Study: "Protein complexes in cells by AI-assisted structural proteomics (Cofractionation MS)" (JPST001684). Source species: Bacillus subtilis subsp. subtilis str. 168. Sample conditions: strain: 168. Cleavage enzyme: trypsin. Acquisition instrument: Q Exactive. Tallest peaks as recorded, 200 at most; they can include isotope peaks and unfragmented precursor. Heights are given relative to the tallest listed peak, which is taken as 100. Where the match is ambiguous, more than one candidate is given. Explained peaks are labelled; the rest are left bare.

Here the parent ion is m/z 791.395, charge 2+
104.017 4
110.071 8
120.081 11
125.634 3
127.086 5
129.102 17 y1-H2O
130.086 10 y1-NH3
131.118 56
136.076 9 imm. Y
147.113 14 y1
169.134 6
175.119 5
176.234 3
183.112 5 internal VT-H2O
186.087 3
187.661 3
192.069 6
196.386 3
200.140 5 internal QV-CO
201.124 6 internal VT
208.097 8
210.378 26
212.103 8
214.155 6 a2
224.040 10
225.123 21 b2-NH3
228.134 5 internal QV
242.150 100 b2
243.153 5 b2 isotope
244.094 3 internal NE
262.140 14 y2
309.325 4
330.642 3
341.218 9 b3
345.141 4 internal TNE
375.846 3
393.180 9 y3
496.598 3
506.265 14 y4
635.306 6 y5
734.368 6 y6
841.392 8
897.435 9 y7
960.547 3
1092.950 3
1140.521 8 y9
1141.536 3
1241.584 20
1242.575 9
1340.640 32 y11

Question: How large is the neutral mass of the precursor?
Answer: Result 1580.775 Da; calc: (m/z − 1.00728) × 2.

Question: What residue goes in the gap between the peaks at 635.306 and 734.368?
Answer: The residue mass of valine (V) is 99.068, which matches the gap of 99.062.

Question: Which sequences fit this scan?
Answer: LQVTNEYVELMDK
Certainty: secure, 99%

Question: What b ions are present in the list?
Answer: b2 and b3.

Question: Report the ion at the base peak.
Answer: The signal at m/z 242.150 is annotated b2: the first 2 residues (LQ), charge 1+.

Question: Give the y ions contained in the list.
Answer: y1, y2, y3, y4, y5, y6, y7, y9 and y11.

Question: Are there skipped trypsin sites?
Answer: No.